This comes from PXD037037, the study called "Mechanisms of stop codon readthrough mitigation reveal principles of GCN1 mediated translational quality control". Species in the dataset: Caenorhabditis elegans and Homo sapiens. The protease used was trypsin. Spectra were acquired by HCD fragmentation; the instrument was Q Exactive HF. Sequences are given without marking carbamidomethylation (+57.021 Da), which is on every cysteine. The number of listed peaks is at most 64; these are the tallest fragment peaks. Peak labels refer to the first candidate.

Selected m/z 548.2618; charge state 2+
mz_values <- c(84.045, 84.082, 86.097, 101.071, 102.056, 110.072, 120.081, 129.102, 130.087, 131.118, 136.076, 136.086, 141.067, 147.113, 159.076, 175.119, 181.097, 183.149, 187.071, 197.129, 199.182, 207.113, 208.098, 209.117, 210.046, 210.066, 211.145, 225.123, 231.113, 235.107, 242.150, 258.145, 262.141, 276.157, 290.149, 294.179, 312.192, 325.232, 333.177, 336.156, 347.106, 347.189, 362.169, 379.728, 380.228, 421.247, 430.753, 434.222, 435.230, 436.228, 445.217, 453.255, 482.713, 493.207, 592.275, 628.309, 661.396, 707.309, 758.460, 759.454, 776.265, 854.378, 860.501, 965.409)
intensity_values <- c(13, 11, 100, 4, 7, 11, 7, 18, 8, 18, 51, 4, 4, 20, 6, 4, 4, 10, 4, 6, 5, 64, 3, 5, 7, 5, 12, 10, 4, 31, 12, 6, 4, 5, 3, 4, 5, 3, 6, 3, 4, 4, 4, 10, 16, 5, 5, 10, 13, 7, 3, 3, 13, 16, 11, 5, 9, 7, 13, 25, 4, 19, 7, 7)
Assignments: y1 at 147.113, y2 at 276.157, y3 at 333.177, y4 at 493.207, y5 at 592.275, y6 at 707.309, y7 at 854.378, b2 at 242.150, y1-H2O at 129.102, y1-NH3 at 130.087, y2-H2O at 258.145, y8-NH3 at 965.409, y8-H2O^2+ at 482.713, b2-NH3 at 225.123, internal FDV at 362.169, immonium E-H2O at 84.045, immonium K-NH3 at 84.082, immonium L/I at 86.097, immonium Q at 101.071, immonium E at 102.056, immonium F at 120.081
Likeliest peptide: IQFDVCGEK
Confidence in the match: 99%
Molecular formula: C47H74N12O16S
Error: +2.2 ppm
Bonds covered: 7 of 8
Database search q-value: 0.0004
Protein match: Nicotinic receptor-associated protein 1 (gem-4, Q22422)
Order not fixed by the main ion series: I1-Q2